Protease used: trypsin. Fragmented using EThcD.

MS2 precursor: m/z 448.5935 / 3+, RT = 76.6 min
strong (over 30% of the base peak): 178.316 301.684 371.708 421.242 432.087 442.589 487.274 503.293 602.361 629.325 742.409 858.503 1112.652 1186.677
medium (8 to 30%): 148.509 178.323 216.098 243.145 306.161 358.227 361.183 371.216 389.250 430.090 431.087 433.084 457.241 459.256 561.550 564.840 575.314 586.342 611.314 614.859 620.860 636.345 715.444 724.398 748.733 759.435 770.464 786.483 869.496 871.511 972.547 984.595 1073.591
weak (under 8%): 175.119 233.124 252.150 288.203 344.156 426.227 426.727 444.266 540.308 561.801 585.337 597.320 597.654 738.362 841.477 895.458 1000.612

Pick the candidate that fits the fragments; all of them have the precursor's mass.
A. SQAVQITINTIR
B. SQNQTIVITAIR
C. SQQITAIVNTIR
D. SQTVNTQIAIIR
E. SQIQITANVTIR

The peptide is SQQITAIVNTIR (C). Matches among the b, y, c and z ions: 16 for A, 10 for B, 34 for C, 9 for D and 19 for E.

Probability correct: 0.99
Fragment assignments: {"503.293": "y4", "1186.677": "c11", "858.503": "c8", "602.361": "y5", "742.409": "b7", "1112.652": "z10", "629.325": "b6", "487.274": "z4", "442.589": "p-H2O+++", "301.684": "y5++", "216.098": "b2", "620.860": "z11++", "358.227": "y6++", "984.595": "z9", "786.483": "y7", "389.250": "y3", "972.547": "c9", "1073.591": "c10", "586.342": "z5", "770.464": "z7", "575.314": "c5", "611.314": "b6-H2O", "457.241": "b4", "759.435": "c7", "871.511": "z8", "715.444": "y6", "724.398": "b7-H2O", "564.840": "y10++", "243.145": "y4-H2O++", "361.183": "c3", "344.156": "b3", "444.266": "y8++", "585.337": "y5-NH3", "1000.612": "y9", "288.203": "y2", "175.119": "y1", "841.477": "b8", "252.150": "y4++", "233.124": "c2"}